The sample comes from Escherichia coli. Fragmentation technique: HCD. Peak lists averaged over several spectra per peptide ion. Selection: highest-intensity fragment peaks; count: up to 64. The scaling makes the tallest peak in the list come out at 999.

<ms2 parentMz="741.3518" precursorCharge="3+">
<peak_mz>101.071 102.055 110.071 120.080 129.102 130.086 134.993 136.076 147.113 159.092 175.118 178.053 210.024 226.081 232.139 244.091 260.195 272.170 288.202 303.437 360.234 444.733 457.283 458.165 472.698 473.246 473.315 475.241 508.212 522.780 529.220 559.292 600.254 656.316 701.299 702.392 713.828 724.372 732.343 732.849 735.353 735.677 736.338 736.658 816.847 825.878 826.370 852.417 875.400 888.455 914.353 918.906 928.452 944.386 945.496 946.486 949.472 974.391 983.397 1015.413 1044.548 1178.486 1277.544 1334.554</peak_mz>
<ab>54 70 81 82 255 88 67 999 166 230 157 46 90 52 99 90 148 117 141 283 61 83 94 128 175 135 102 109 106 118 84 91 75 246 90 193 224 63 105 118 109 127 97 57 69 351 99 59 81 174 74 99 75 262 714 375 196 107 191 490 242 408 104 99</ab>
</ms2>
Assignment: E(pyro)C(cam)TRATQDAYVGWNDIKGR, 0.99
Cleavages seen: 13 of 18
Stretches of unproven order: E1-R4, Q7-D8, N14-D15
Peak annotations:
y1 175.118
y2 232.139
y3 360.234
y4 473.315
y6 702.392
y7 888.455
y7^2+ 444.733
y8 945.496
y8^2+ 473.246
y9 1044.548
y9^2+ 522.780
b4 529.220
b5 600.254
b6 701.299
b8 944.386
b8^2+ 472.698
b9 1015.413
b9^2+ 508.212
b10 1178.486
b11 1277.544
b12 1334.554
y8-17 928.452
precursor-18^3+ 735.353
precursor-17^3+ 735.677
internal QD 244.091
Imm-Q 101.071
Imm-Y 136.076
Imm-W 159.092
y8 iso1 946.486